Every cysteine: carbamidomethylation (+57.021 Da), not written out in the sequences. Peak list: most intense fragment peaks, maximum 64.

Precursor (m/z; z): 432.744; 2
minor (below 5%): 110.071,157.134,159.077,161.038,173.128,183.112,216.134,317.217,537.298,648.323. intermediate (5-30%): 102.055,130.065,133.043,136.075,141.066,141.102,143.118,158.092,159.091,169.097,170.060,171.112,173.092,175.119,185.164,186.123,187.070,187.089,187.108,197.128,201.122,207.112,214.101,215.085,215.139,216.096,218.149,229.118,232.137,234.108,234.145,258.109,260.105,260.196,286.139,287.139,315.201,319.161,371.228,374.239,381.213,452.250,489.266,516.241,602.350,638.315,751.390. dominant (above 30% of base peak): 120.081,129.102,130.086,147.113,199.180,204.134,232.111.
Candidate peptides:
* IIGEAFSK, 0.99
Organism: Phaeodactylum tricornutum | Order not fixed by the main ion series: G3-E4
Fragment ions: 147.113 is y1; 234.145 is y2; 381.213 is y3; 452.250 is y4; 638.315 is y6; 129.102 is y1-H2O; 130.086 is y1-NH3; 216.134 is y2-H2O; 199.180 is a2; 258.109 is internal-GEA; 102.055 is immonium E; 120.081 is immonium F
Another precursor seems to contribute: CVIDGIGK [z=2] - 204.134 is y2; 260.105 is b2; 317.217 is y3; 374.239 is y4; 489.266 is y5; 602.350 is y6

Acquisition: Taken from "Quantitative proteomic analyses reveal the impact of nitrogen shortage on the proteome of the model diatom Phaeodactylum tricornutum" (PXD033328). Sample origin: Phaeodactylum tricornutum. Sample details: strain: Pt1 CCMP2561; material: cells; time: 7 days. The sample was digested using trypsin. Spectra from Q Exactive HF, fragmentation method HCD.